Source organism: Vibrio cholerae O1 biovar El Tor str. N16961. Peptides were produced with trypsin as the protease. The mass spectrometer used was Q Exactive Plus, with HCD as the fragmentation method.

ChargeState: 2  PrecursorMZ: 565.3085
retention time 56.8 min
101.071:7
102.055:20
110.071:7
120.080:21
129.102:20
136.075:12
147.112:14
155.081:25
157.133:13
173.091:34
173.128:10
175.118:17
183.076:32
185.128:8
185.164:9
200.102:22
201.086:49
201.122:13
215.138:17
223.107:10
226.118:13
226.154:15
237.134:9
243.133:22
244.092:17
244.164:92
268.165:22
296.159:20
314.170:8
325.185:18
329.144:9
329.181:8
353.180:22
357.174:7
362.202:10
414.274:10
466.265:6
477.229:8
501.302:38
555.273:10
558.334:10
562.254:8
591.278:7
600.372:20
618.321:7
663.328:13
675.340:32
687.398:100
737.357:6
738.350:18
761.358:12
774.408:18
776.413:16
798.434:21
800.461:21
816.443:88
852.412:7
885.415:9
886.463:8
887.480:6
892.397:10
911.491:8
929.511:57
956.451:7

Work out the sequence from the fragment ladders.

Neutral mass 1128.602 Da (precursor m/z 565.3085, 2+).

Reading the y ions from the C-terminus, with water plus a proton (19.018) as the start:
y1 147.112: +128.094 = K
y2 244.164: +97.052 = P
y4 414.274: +170.110 = a gap consistent with A + V, or G + L/I
y5 501.302: +87.028 = S
y6 600.372: +99.070 = V
y7 687.398: +87.026 = S
y8 816.443: +129.045 = E
Subtract the last y ion from the whole peptide (MH+): 313.17 = a stretch that the mass alone does not identify

In the b series, reading runs from the N-terminus and begins at a proton (1.007):
b2 201.086: +200.079 = a gap consistent with A + E, or C + P
b3 314.170: +113.084 = L/I

From these steps alone: <gap 200.079>LESVS<gap 170.110>PK. L stands for leucine or isoleucine, which have the same mass.

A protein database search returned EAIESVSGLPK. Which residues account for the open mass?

EA weighs 200.080, for the gap of 200.079.
GL weighs 170.106, for the gap of 170.110.
Total: 1128.603 Da calculated, 1128.602 Da from the precursor.

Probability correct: 99%
Matched peaks: [(687.398, "y7"), (244.164, "y2"), (816.443, "y8"), (201.086, "b2"), (501.302, "y5"), (173.091, "a2"), (183.076, "b2-H2O"), (268.165, "GLP internal"), (243.133, "IE internal"), (798.434, "y8-H2O"), (600.372, "y6"), (296.159, "b3-H2O"), (129.102, "y1-H2O"), (102.055, "a1"), (215.138, "IE-CO internal"), (226.154, "y2-H2O"), (147.112, "y1"), (157.133, "AI-CO internal"), (414.274, "y4"), (314.170, "b3"), (185.128, "AI internal")]